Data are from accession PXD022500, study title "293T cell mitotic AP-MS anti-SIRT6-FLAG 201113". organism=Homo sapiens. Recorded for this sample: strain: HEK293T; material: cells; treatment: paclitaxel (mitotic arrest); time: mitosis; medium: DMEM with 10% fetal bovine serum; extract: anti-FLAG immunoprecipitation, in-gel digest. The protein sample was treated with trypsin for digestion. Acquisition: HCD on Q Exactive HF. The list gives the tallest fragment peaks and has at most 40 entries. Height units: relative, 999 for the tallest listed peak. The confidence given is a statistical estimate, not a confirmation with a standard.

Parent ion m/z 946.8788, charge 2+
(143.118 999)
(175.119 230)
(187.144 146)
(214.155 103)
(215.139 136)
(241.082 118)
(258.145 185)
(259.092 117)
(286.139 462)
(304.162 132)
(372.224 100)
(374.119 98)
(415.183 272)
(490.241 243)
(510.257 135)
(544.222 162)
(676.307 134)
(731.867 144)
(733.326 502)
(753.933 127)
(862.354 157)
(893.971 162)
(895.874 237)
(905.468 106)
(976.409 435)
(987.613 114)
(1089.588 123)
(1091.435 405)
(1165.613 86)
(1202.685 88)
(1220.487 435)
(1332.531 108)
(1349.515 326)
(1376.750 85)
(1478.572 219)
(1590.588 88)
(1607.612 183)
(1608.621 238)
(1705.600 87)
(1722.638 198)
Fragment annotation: {"y1 +R": 175.119, "y2 +E": 304.162, "y3 +W": 490.241, "y5 +GE": 676.307, "y6 +G": 733.326, "y8 +NE": 976.409, "y9 +D": 1091.435, "y10 +E": 1220.487, "y11 +E": 1349.515, "y12 +E": 1478.572, "y13 +E": 1607.612, "y14 +D": 1722.638, "b2 +(+57.02)-LD": 286.139, "b3 +E": 415.183, "b4 +E": 544.222, "y13-NH3": 1590.588, "y14-NH3": 1705.600, "a1": 143.118, "a2": 258.145, "int(EE-H2O)": 241.082, "int(EE)": 259.092, "int(DEE)": 374.119, "y13 13C": 1608.621}
Shortlist:
  (+57.02)-LDEEEEDNEGGEWER | favoured